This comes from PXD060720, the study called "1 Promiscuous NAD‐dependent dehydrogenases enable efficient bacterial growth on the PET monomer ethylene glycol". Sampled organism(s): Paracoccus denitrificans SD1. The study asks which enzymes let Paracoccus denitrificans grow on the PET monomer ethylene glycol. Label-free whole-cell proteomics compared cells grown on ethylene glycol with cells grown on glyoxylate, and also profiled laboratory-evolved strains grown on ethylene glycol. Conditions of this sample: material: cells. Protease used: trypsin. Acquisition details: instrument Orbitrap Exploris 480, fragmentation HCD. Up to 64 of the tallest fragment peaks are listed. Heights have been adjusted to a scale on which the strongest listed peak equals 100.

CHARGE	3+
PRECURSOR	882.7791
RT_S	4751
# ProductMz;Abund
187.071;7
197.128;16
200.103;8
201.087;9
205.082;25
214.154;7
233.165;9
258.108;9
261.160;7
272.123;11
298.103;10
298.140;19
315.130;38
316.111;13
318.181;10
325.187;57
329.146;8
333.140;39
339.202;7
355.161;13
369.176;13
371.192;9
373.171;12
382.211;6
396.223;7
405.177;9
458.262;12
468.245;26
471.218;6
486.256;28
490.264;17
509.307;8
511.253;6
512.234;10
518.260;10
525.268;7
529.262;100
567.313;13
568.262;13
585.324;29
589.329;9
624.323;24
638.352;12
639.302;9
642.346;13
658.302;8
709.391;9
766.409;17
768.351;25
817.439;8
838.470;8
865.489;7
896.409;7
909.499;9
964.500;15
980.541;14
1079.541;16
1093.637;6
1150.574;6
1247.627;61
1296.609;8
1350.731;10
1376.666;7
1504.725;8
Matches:
1. AAETLVGPVAAIEQPAEAAQAEPVQGE (confidence 99%)
Calculated monoisotopic mass: 2645.3184 Da
Precursor error: -1.1 ppm
Matched intensity: 63%
Backbone bonds with an ion: 13 of 26
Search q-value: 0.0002
From protein: NADH-quinone oxidoreductase subunit N (nuoN, A1B479)
Taxon: Paracoccus denitrificans
Order taken from the database: A1-E3, P8-V9, I12-Q14, P15-A21, P23-V24, G26-E27
Peak annotations:
| m/z | ion |
|---|---|
| 205.082 | y(2) |
| 333.140 | y(3) |
| 529.262 | y(5) |
| 658.302 | y(6) |
| 1296.609 | y(13) |
| 272.123 | b(3) |
| 373.171 | b(4) |
| 486.256 | b(5) |
| 585.324 | b(6) |
| 642.346 | b(7) |
| 838.470 | b(9) |
| 909.499 | b(10) |
| 980.541 | b(11) |
| 1350.731 | b(14) |
| 187.071 | y(2)-H2O |
| 315.130 | y(3)-H2O |
| 316.111 | y(3)-NH3 |
| 511.253 | y(5)-H2O |
| 512.234 | y(5)-NH3 |
| 355.161 | b(4)-H2O |
| 468.245 | b(5)-H2O |
| 567.313 | b(6)-H2O |
| 458.262 | a(5) |
| 197.128 | internal PV |
| 200.103 | internal AQ |
| 201.087 | internal AE |
| 258.108 | internal EQ |
| 298.140 | internal PAE |
| 325.187 | internal PVQ |
| 329.146 | internal QAE |
| 339.202 | internal PVAA |
| 369.176 | internal PAEA |
| 371.192 | internal IEQ |
| 382.211 | internal PVQG |